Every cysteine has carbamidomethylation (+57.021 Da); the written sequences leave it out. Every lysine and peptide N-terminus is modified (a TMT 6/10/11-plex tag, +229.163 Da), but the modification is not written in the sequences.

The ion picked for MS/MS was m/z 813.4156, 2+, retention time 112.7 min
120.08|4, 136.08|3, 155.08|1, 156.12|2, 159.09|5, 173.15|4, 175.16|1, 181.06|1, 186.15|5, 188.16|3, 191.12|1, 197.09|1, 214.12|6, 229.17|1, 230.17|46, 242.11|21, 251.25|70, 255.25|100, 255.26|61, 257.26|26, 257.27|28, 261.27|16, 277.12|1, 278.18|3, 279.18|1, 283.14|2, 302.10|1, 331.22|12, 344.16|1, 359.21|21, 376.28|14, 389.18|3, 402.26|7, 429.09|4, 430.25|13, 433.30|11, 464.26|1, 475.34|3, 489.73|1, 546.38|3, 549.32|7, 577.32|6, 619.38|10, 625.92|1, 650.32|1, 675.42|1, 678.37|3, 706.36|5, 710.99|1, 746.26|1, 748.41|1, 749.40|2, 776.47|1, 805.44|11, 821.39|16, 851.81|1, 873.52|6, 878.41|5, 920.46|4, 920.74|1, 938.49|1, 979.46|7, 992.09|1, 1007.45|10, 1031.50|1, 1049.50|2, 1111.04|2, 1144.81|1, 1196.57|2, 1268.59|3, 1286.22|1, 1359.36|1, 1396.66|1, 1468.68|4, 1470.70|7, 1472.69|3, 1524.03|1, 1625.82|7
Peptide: EAFEDGEWGK
Confidence in the match: 0.99
Mods: only the fixed ones; Elemental formula: C68[13C]8H110N14[15N]2O23; Theoretical neutral mass: 1624.8139 Da; Mass error: +1.7 ppm; Matched intensity: 36%; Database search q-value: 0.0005; Protein match: Aldehyde dehydrogenase domain-containing protein (A0A3Q2FSW7); Position in protein: 67-76; Organism: Cyprinodon variegatus; Precursor neutral mass: 1624.817 Da; Residues the ladder does not order: none
Fragment ions:
230.17  whole tag
359.21  b1
821.39  b5
376.28  y1
430.25  b2
331.22  a1
805.44  y5
433.30  y2
1007.45  b7
619.38  y3
549.32  a3
979.46  a7
402.26  a2
1625.82  p
577.32  b3
878.41  b6
706.36  b4
159.09  imm W
120.08  imm F
920.46  y6
678.37  a4
1049.50  y7
1196.57  y8
748.41  y4
1031.50  y7-H2O
302.10  internal EDG

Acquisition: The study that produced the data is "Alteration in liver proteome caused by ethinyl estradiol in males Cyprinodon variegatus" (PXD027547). Sampled organism(s): Cyprinodon variegatus. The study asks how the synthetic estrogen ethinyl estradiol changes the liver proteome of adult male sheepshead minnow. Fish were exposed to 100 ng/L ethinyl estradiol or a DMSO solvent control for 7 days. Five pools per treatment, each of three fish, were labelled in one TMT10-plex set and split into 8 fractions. Experimental condition: run type: fraction series; material: liver; sex: male; TMT mix: 5 ethinyl estradiol 100 ng/L pools and 5 solvent control (DMSO) pools; time: 7 days exposure. Peptides were produced with trypsin as the protease. Acquisition instrument: LTQ Orbitrap Elite.